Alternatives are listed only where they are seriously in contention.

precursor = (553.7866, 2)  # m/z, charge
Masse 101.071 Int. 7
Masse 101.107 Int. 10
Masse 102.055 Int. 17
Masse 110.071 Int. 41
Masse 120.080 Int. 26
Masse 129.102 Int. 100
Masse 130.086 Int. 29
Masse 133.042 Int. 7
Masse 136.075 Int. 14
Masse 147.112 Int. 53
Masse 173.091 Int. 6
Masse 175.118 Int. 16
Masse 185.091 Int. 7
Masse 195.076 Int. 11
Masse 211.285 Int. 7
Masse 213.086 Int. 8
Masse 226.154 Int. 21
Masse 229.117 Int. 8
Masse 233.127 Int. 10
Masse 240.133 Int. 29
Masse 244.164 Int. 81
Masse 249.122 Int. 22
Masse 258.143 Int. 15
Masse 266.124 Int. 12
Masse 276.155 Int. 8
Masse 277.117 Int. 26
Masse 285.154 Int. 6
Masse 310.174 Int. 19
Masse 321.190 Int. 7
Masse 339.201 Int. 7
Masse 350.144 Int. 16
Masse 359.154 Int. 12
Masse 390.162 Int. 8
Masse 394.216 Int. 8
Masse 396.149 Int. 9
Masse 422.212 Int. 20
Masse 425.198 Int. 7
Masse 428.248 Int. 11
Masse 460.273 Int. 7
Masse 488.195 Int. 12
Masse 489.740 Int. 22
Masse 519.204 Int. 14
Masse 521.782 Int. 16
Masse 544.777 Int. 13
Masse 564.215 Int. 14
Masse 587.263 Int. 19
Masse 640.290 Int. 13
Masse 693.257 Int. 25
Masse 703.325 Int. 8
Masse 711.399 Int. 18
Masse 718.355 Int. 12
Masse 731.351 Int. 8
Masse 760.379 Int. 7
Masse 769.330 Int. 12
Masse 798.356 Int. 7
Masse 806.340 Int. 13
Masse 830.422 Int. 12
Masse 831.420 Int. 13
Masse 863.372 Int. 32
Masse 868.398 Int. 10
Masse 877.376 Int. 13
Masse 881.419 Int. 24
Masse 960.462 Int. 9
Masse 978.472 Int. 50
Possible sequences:
  KPYEELAEK: 99%
Modified residues: none; Precursor error: -6.2 ppm; Precursor neutral mass: 1105.559 Da; Stretches of unproven order: none
Interpreted peaks: 147.112 is y1 +K, 276.155 is y2 +E, 460.273 is y4 +LA, 718.355 is y6 +EE, 881.419 is y7 +Y, 978.472 is y8 +P, 489.740 is y8^2+, 226.154 is b2 +KP, 760.379 is b6, 831.420 is b7 +A, 960.462 is b8 +E, 129.102 is y1-18, 130.086 is y1-17, 258.143 is y2-18, 101.107 is a1, 544.777 is precursor-18^2+, 390.162 is PYE internal, 519.204 is PYEE internal, 703.325 is PYEELA internal, 102.055 is imm. E, 136.075 is imm. Y

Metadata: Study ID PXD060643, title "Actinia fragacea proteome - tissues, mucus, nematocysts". Derived from Actinia fragacea. Sample details: extract: SDT buffer protein extract, trypsin digest. The digesting enzyme was trypsin. Spectra were recorded on Q Exactive HF using HCD fragmentation.